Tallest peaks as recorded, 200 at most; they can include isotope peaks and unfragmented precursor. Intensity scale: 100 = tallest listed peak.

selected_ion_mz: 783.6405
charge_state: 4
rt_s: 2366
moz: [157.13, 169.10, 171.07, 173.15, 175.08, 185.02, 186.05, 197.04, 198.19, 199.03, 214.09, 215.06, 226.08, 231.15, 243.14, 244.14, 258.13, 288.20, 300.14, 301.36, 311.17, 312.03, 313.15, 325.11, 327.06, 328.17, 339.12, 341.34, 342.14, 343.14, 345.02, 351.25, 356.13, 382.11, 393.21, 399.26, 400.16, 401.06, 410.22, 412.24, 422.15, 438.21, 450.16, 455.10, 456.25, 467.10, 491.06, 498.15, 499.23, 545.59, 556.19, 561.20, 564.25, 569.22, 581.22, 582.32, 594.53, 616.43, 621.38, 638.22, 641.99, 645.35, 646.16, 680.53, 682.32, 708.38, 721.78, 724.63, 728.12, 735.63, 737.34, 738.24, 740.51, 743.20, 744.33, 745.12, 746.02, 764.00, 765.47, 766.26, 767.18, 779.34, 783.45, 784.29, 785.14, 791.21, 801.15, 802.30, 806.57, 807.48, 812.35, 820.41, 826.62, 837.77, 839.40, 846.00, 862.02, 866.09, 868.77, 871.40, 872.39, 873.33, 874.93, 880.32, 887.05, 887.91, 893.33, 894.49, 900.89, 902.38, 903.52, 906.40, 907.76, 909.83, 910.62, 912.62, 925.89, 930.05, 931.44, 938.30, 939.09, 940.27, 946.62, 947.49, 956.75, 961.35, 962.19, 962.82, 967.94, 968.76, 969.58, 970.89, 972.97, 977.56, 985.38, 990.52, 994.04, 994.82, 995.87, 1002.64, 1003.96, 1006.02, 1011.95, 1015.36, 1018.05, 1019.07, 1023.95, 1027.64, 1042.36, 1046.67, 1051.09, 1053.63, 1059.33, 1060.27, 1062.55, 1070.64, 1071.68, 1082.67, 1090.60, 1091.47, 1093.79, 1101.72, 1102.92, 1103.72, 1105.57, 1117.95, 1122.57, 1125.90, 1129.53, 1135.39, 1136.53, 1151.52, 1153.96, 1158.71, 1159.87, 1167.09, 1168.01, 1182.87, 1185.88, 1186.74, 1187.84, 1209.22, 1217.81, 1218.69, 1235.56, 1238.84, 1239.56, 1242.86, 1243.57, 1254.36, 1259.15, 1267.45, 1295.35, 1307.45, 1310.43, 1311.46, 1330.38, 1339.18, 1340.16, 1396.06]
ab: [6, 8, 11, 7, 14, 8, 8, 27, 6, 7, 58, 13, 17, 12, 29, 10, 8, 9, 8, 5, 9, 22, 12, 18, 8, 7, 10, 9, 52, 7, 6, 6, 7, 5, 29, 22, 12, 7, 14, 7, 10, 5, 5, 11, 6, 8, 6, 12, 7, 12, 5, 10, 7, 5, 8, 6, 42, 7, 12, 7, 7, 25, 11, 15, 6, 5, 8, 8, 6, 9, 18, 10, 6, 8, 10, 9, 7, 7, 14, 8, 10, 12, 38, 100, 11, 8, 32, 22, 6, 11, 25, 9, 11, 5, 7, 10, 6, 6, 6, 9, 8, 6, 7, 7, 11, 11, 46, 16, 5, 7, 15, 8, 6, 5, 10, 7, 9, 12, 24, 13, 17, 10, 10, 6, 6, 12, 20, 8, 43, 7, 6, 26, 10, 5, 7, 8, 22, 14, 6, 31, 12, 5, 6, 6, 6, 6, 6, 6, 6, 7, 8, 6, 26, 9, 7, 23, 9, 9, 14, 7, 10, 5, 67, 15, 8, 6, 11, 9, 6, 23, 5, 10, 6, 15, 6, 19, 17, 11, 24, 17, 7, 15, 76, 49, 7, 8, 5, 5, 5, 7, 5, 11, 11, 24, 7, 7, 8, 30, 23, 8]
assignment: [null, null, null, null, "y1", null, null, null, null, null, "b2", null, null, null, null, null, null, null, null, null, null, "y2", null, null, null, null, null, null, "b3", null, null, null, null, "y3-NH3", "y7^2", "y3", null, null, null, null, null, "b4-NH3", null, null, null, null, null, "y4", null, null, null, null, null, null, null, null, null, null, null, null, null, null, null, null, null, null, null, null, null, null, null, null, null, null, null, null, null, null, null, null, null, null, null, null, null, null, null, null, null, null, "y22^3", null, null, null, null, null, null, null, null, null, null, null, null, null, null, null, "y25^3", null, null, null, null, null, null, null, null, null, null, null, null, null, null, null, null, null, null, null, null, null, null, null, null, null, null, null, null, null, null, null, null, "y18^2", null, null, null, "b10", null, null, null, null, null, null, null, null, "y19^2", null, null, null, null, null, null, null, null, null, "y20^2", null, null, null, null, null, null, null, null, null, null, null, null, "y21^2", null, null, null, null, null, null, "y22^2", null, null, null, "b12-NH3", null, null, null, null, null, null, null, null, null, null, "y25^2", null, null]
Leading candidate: VNQIGSVTESLQAC(triox)KLAQANGWGVMVSHR
How sure: fair
Measured neutral mass: 3130.533 Da

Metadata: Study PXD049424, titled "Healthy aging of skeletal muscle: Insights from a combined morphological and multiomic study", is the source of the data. In terms of species, the sample is from Homo sapiens. The sample: material: skeletal muscle biopsy; clinical group: healthy (no neuromuscular disorder); extract: whole tissue protein lysate, tryptic digest. Enzyme: trypsin. Instrument: Orbitrap Fusion Lumos (fragmentation by HCD). Low-resolution MS/MS; allow 0.5 m/z on fragment masses.